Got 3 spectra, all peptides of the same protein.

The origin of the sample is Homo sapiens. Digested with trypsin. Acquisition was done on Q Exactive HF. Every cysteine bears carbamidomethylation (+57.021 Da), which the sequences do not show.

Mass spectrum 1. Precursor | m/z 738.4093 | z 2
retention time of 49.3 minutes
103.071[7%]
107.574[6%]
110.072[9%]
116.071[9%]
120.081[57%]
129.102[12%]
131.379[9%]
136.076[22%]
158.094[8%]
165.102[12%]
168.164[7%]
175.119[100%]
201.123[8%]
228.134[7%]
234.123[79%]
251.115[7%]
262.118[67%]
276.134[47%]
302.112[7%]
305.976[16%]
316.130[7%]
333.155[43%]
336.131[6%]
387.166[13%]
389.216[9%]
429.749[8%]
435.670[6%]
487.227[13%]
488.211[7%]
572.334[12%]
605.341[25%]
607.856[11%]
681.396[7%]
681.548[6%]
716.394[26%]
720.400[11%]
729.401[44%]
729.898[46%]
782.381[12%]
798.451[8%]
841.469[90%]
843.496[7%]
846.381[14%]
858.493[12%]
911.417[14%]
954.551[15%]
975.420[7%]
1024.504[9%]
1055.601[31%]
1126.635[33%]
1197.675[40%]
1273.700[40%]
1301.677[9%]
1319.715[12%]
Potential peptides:
1) NFAATIPRPFSVR: high
Ion assignments:
103.071[7%] "unknown"
107.574[6%] "unknown"
110.072[9%] "unknown"
116.071[9%] "unknown"
120.081[57%] "imm. F"
129.102[12%] "unknown"
131.379[9%] "unknown"
136.076[22%] "unknown"
158.094[8%] "y1-NH3"
165.102[12%] "unknown"
168.164[7%] "unknown"
175.119[100%] "y1"
201.123[8%] "unknown"
228.134[7%] "unknown"
234.123[79%] "a2"
251.115[7%] "unknown"
262.118[67%] "b2"
276.134[47%] "unknown"
302.112[7%] "unknown"
305.976[16%] "unknown"
316.130[7%] "b3-NH3"
333.155[43%] "b3"
336.131[6%] "unknown"
387.166[13%] "b4-NH3"
389.216[9%] "unknown"
429.749[8%] "y7++"
435.670[6%] "unknown"
487.227[13%] "b5-H2O"
488.211[7%] "b5-NH3"
572.334[12%] "y10++"
605.341[25%] "y5"
607.856[11%] "y11++"
681.396[7%] "y12++"
681.548[6%] "unknown"
716.394[26%] "unknown"
720.400[11%] "unknown"
729.401[44%] "precursor-H2O++"
729.898[46%] "precursor-NH3++"
782.381[12%] "unknown"
798.451[8%] "unknown"
841.469[90%] "y7-NH3"
843.496[7%] "unknown"
846.381[14%] "unknown"
858.493[12%] "y7"
911.417[14%] "unknown"
954.551[15%] "y8-NH3"
975.420[7%] "unknown"
1024.504[9%] "unknown"
1055.601[31%] "y9-NH3"
1126.635[33%] "y10-NH3"
1197.675[40%] "y11-NH3"
1273.700[40%] "a12"
1301.677[9%] "b12"
1319.715[12%] "unknown"

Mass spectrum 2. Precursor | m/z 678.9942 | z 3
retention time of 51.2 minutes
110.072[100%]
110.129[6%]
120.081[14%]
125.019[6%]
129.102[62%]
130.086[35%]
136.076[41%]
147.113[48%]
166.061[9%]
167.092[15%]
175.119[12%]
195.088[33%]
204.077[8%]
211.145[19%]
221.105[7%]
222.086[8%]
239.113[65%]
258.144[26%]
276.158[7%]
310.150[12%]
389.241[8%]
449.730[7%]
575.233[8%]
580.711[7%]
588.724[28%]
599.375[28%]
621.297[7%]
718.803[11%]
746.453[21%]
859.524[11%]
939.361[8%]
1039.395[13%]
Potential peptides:
1) THACYEYNHIFPLLEK: high
Ion assignments:
110.072[100%] "imm. H"
110.129[6%] "unknown"
120.081[14%] "imm. F"
125.019[6%] "unknown"
129.102[62%] "y1-H2O"
130.086[35%] "y1-NH3"
136.076[41%] "imm. Y"
147.113[48%] "y1"
166.061[9%] "unknown"
167.092[15%] "unknown"
175.119[12%] "unknown"
195.088[33%] "unknown"
204.077[8%] "unknown"
211.145[19%] "int. PL"
221.105[7%] "b2-H2O"
222.086[8%] "unknown"
239.113[65%] "b2"
258.144[26%] "y2-H2O"
276.158[7%] "y2"
310.150[12%] "b3"
389.241[8%] "y3"
449.730[7%] "unknown"
575.233[8%] "unknown"
580.711[7%] "unknown"
588.724[28%] "b9++"
599.375[28%] "y5"
621.297[7%] "unknown"
718.803[11%] "b11++"
746.453[21%] "y6"
859.524[11%] "y7"
939.361[8%] "unknown"
1039.395[13%] "b8"

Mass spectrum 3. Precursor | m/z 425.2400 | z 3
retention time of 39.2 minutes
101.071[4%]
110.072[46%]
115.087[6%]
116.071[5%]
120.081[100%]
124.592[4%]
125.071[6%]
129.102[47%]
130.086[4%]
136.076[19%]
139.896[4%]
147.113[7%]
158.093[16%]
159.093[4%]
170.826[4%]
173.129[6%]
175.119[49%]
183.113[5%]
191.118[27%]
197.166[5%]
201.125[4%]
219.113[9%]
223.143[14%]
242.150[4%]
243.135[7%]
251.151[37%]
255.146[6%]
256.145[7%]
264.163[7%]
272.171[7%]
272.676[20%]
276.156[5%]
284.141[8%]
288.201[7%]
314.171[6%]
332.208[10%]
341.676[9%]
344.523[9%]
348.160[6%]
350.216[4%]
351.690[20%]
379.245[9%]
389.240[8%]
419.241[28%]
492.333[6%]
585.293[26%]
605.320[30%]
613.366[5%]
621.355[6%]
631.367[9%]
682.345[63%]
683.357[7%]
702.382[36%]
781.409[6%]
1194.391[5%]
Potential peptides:
1) KKDTVPWFPR: high
Ion assignments:
101.071[4%] "unknown"
110.072[46%] "unknown"
115.087[6%] "unknown"
116.071[5%] "unknown"
120.081[100%] "imm. F"
124.592[4%] "unknown"
125.071[6%] "unknown"
129.102[47%] "b2++"
130.086[4%] "unknown"
136.076[19%] "unknown"
139.896[4%] "unknown"
147.113[7%] "unknown"
158.093[16%] "y1-NH3"
159.093[4%] "imm. W"
170.826[4%] "unknown"
173.129[6%] "int. TV-CO"
175.119[49%] "y1"
183.113[5%] "int. TV-H2O"
191.118[27%] "unknown"
197.166[5%] "unknown"
201.125[4%] "int. TV"
219.113[9%] "unknown"
223.143[14%] "unknown"
242.150[4%] "unknown"
243.135[7%] "unknown"
251.151[37%] "unknown"
255.146[6%] "y2-NH3"
256.145[7%] "int. PW-CO"
264.163[7%] "unknown"
272.171[7%] "y2"
272.676[20%] "unknown"
276.156[5%] "unknown"
284.141[8%] "int. PW"
288.201[7%] "unknown"
314.171[6%] "unknown"
332.208[10%] "unknown"
341.676[9%] "unknown"
344.523[9%] "unknown"
348.160[6%] "unknown"
350.216[4%] "unknown"
351.690[20%] "y5++"
379.245[9%] "unknown"
389.240[8%] "unknown"
419.241[28%] "y3"
492.333[6%] "unknown"
585.293[26%] "unknown"
605.320[30%] "y4"
613.366[5%] "unknown"
621.355[6%] "unknown"
631.367[9%] "unknown"
682.345[63%] "unknown"
683.357[7%] "unknown"
702.382[36%] "unknown"
781.409[6%] "unknown"
1194.391[5%] "unknown"
Probably mixed in: KIHLVPCHLR (3+, m/z 424.92): 288.201: y2; 379.245: b3; 492.333: b4; 585.293: y4; 682.345: y5; 781.409: y6

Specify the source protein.
Phenylalanine-4-hydroxylase (PAH, P00439).

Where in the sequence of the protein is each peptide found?
KKDTVPWFPR (114-123), THACYEYNHIFPLLEK (200-215), NFAATIPRPFSVR (401-413).

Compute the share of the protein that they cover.
Of the 452 residues in the protein, the peptides cover 39, or 9%.